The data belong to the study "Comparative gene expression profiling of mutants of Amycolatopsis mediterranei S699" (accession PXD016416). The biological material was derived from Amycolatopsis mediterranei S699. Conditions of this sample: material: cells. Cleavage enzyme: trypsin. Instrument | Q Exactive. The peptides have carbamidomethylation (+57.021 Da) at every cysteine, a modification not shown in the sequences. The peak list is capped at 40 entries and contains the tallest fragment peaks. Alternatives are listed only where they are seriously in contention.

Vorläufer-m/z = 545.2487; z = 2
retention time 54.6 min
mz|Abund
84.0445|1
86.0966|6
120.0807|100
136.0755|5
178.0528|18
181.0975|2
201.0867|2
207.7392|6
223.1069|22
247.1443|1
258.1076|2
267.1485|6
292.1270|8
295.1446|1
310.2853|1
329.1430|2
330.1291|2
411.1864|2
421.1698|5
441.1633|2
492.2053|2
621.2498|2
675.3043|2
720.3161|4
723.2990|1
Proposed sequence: YQEAEVFFG
Assignment confidence: confident
Next best: none close
Modifications: none; Chemical formula: C52H68N10O16; Error: +1.3 ppm; Share of listed intensity explained: 81%; Cleavages seen: 6 of 8; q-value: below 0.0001; Source protein: Pyrophosphate--fructose 6-phosphate 1-phosphotransferase (pfp, Q9AGC0); Species: Amycolatopsis mediterranei
Interpreted peaks:
  84.04 immonium E-H2O
  120.08 immonium F
  136.08 immonium Y
  201.09 int. EA
  223.11 y2
  247.14 int. VF
  258.11 int. QE
  267.15 int. FF-CO
  292.13 b2
  295.14 int. FF
  329.14 int. QEA
  330.13 int. EAE
  421.17 b3
  492.21 b4
  621.25 b5
  720.32 b6